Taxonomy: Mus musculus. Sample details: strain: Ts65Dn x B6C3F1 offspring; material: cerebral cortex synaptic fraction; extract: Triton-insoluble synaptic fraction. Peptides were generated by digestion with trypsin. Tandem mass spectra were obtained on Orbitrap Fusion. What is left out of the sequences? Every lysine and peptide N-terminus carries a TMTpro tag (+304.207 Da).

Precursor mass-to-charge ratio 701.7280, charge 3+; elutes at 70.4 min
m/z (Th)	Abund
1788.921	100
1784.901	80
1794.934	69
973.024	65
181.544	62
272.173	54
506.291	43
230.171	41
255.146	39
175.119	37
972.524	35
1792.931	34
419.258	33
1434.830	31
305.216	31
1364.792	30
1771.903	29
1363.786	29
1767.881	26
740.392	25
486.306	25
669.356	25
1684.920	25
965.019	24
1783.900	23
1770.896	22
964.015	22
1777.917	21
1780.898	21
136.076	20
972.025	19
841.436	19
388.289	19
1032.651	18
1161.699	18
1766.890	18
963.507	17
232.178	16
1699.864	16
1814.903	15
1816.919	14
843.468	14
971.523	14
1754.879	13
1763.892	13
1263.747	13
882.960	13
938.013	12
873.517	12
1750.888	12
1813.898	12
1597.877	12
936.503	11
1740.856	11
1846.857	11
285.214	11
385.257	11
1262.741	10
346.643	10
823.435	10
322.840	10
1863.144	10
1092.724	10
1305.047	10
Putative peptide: NSYATTENKTLPR
P(correct): 99%
PTMs: only the fixed ones
Elemental formula: C79[13C]14H153N21[15N]4O29
Bond coverage: 11 of 12
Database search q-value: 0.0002
Protein: BAR/IMD domain-containing adapter protein 2 (Baiap2, Q8BKX1)
Protein's organism: Mus musculus
Fragment matches:
| m/z | ion |
|---|---|
| 175.119 | y1 |
| 272.173 | y2 |
| 385.257 | y3 |
| 486.306 | y4 |
| 1032.651 | y6 |
| 1161.699 | y7 |
| 1262.741 | y8 |
| 1363.786 | y9 |
| 1434.830 | y10 |
| 1597.877 | y11 |
| 1684.920 | y12 |
| 419.258 | b1 |
| 506.291 | b2 |
| 669.356 | b3 |
| 740.392 | b4 |
| 841.436 | b5 |
| 255.146 | y2-NH3 |
| 823.435 | b5-H2O |
| 136.076 | Imm-Y |
| 305.216 | cleaved tag |
| 1263.747 | y8 isotope |
| 1364.792 | y9 isotope |